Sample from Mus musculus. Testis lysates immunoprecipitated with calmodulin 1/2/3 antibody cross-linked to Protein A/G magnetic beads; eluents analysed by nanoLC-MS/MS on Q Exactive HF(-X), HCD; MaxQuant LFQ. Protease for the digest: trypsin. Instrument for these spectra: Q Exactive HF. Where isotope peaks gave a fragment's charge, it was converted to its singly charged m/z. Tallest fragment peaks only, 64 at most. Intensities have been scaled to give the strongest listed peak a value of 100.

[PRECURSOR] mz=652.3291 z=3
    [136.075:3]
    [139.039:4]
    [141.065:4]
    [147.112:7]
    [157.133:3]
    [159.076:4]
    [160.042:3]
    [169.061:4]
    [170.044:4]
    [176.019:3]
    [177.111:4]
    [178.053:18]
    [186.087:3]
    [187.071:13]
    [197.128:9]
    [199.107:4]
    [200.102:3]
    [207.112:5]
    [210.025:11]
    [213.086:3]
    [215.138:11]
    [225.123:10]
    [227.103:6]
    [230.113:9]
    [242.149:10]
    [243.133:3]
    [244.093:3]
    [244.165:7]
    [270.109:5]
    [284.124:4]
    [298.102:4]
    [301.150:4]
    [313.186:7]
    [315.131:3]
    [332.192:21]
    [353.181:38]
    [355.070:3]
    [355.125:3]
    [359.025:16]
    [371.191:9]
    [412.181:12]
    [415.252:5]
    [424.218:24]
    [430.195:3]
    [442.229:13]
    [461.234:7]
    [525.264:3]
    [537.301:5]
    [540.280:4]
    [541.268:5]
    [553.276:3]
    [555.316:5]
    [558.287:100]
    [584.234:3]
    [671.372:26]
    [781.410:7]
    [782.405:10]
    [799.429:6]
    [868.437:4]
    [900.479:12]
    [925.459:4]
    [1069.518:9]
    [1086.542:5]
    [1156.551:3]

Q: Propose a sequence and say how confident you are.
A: {"ELQALQGEGETQLPEGQK": "99%"}

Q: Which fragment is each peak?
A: 147.112 y1, 159.076 GE-CO internal, 169.061 GE-H2O internal, 186.087 QG internal, 187.071 GE internal, 199.107 PE-CO internal, 200.102 QA internal, 215.138 a2, 225.123 b2-H2O, 227.103 PE internal, 230.113 TQ internal, 242.149 LQ internal, 243.133 b2, 244.093 GEG internal, 284.124 PEG internal, 313.186 LQA internal, 315.131 QGE internal, 332.192 y3, 353.181 b3-H2O, 371.191 b3, 412.181 PEGQ internal, 424.218 b4-H2O, 442.229 b4, 461.234 y4, 537.301 b5-H2O, 540.280 y5-H2O, 555.316 b5, 558.287 y5, 671.372 y6, 782.405 y7-NH3, 799.429 y7, 900.479 y8, 1069.518 y10-NH3, 1086.542 y10, 1156.551 b11

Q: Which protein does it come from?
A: Unconventional myosin-VIIa (Myo7a, P97479), residues 1086 to 1103.

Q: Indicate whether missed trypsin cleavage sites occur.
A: No missed cleavages.

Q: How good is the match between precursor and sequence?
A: With a calculated m/z of 652.3287, the error comes to +0.6 ppm.